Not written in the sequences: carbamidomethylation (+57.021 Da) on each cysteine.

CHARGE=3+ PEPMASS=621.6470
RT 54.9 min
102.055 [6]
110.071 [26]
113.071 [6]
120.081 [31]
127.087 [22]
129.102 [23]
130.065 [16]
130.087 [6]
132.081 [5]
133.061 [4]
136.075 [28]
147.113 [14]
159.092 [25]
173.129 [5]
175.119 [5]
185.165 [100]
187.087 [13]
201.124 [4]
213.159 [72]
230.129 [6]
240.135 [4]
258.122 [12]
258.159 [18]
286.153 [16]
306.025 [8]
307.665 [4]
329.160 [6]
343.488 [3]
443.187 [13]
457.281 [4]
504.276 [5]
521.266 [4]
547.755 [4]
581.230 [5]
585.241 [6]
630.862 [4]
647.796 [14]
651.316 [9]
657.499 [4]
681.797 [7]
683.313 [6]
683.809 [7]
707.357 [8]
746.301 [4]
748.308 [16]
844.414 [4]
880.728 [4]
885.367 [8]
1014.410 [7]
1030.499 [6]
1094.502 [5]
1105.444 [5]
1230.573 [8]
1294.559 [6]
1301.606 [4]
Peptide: VLVWAAEYSHWM[+15.9949]NIK
Probability: 0.99
PTMs: oxidation on M12
Calculated monoisotopic mass: 1861.9185 Da
Share of listed intensity explained: 63%
From protein: UDP-glucuronosyltransferase 2B7 (UGT2B7, P16662)
Location: 26-40
Residues whose order the peaks leave open: V1-L2, V3-W4, A6-E7, Y8-S9, M12-I14
Peak annotations: a2 at 185.165, b2 at 213.159, immonium Y at 136.075, immonium H at 110.071, immonium W at 159.092, y1-18 at 129.102, internal VW-28 at 258.159, internal VW at 286.153, y1 at 147.113, y10^2 at 647.796, internal WA at 258.122, y11-64^2 at 651.316, y5 at 707.357, y11^2+i at 683.809, y11^2 at 683.313, y1-17 at 130.087, immonium E at 102.055, internal WA-28 at 230.129, internal WAA at 329.160, y8 at 1094.502, y8^2 at 547.755, y4 at 521.266, y6 at 844.414

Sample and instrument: This sample is of Homo sapiens origin. Conditions of this sample: run type: fraction series; material: kidney cortex biopsy, pooled; fraction: gel slice 13. Proteins were cut into peptides with trypsin. Run on Q Exactive HF.